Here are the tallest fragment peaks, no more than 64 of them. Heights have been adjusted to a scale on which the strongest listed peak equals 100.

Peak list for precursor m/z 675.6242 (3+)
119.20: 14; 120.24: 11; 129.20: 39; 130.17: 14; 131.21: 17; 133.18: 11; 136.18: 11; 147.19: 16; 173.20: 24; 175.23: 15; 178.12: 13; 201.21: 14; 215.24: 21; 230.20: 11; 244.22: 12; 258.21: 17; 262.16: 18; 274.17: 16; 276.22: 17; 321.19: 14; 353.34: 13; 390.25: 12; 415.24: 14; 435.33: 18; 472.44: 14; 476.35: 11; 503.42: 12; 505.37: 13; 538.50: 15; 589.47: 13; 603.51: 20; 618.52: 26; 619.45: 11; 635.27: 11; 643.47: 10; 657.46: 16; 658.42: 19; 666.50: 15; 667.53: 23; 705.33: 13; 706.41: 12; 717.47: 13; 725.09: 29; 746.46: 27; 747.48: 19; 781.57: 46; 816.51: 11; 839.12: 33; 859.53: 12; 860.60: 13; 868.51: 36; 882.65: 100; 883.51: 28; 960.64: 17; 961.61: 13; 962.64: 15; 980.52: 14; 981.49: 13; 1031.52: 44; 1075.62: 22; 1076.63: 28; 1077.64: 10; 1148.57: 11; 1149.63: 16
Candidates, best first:
#1 TC[Carbamidomethyl]SDLNEC[Carbamidomethyl]TARPDIC[Carbamidomethyl]GR	99%
Mods: carbamidomethylation on C2, carbamidomethylation on C8 and carbamidomethylation on C15
Elemental formula: C77H129N27O31S3
Error: -0.1 ppm
Matched intensity: 27%
Protein: Fibrillin-2 (A0A913YH55)
Location: 1346-1362
Observed mass: 2023.851 Da
Residues whose order the peaks leave open: N6-E7, T9-R11, P12-D13, I14-G16
Explained peaks: 175.23 -> y1+; 262.16 -> b2+; 321.19 -> a3+; 505.37 -> y4+; 603.51 -> y10++; 717.47 -> y6+; 725.09 -> y12++; 781.57 -> y13++; 839.12 -> y14++; 882.65 -> y15++; 962.64 -> y16++; 980.52 -> b8+

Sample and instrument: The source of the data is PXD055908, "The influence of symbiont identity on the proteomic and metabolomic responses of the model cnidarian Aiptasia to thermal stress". Organism of origin: Exaiptasia diaphana. Sample conditions: material: host tissue fraction (symbionts removed). Digestion was done with trypsin. Acquisition: HCD on Orbitrap Fusion Lumos. The fragment scans are low resolution (about ±0.5 m/z).